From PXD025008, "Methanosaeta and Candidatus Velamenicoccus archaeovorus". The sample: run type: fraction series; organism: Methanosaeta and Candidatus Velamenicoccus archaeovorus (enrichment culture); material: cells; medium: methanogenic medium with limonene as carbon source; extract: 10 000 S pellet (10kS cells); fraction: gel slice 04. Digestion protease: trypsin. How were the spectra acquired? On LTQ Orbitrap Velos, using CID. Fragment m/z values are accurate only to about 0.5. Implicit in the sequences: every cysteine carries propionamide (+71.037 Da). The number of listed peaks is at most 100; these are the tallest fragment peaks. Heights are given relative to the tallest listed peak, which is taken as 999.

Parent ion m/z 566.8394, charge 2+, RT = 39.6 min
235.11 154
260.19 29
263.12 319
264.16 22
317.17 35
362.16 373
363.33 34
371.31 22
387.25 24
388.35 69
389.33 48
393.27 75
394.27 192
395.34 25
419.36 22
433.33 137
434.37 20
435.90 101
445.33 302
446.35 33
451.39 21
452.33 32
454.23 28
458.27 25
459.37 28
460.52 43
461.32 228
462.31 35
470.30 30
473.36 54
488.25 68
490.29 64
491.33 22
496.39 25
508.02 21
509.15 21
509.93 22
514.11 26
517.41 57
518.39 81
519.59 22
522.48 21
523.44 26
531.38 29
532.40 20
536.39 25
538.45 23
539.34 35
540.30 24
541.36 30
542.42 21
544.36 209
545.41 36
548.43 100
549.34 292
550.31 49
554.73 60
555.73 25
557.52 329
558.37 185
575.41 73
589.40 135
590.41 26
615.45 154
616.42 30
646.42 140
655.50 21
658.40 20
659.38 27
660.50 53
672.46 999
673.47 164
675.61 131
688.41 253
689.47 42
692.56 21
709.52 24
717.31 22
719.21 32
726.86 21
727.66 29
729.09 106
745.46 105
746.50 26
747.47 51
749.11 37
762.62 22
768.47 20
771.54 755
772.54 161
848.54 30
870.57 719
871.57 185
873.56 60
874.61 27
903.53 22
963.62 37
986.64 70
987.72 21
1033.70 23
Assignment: VYVVGAVGQLK [99%]
Modified residues: none | Calculated monoisotopic mass: 1131.6652 Da | Precursor mass error: -0.8 ppm | Share of listed intensity explained: 69% | Backbone bonds with an ion: 10 of 10 | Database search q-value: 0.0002
Matched peaks:
235.11 a2
260.19 y2
263.12 b2
362.16 b3
363.33 b3+i
371.31 y3-17
388.35 y3
433.33 a4
435.90 y9(2+)
445.33 y4
446.35 y4+i
461.32 b4
462.31 b4+i
518.39 b5
519.59 b5+i
544.36 y5
545.41 y5+i
557.52 precursor-18(2+)
589.40 b6
590.41 b6+i
615.45 y6
616.42 y6+i
672.46 y7
673.47 y7+i
688.41 b7
689.47 b7+i
745.46 b8
746.50 b8+i
771.54 y8
772.54 y8+i
870.57 y9
871.57 y9+i
873.56 b9
874.61 b9+i
986.64 b10
987.72 b10+i
1033.70 y10